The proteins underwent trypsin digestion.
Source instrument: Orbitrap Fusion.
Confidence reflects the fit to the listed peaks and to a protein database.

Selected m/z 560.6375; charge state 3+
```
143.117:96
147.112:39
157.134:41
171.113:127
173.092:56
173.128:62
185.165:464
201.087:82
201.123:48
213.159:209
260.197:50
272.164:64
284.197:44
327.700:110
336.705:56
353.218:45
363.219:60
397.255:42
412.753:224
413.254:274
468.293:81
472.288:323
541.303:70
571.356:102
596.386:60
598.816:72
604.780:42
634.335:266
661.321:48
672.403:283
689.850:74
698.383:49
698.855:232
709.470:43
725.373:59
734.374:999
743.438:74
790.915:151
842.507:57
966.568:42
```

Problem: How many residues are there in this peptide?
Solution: Number of residues: 15.

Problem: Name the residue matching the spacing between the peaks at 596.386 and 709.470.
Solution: A residue mass of 113.084, that of leucine or isoleucine (L/I), matches the observed gap of 113.084.

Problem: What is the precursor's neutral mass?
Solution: 1678.891 Da, the result of (m/z minus 1.00728) times 3.

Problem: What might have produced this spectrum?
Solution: VLAEADDEQLKAHLK
Confidence: firm

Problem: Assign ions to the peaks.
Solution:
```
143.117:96 n/a
147.112:39 y1
157.134:41 n/a
171.113:127 n/a
173.092:56 AE-CO internal
173.128:62 n/a
185.165:464 a2
201.087:82 AE internal
201.123:48 n/a
213.159:209 b2
260.197:50 y2
272.164:64 n/a
284.197:44 b3
327.700:110 n/a
336.705:56 n/a
353.218:45 n/a
363.219:60 n/a
397.255:42 y3
412.753:224 n/a
413.254:274 n/a
468.293:81 y4
472.288:323 n/a
541.303:70 y9^2
571.356:102 n/a
596.386:60 y5
598.816:72 y10^2
604.780:42 n/a
634.335:266 y11^2
661.321:48 n/a
672.403:283 n/a
689.850:74 y12-H2O^2
698.383:49 n/a
698.855:232 y12^2
709.470:43 y6
725.373:59 y13-H2O^2
734.374:999 y13^2
743.438:74 n/a
790.915:151 y14^2
842.507:57 n/a
966.568:42 y8
```

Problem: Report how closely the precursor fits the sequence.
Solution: Error +1.0 ppm vs. calculated m/z 560.6369.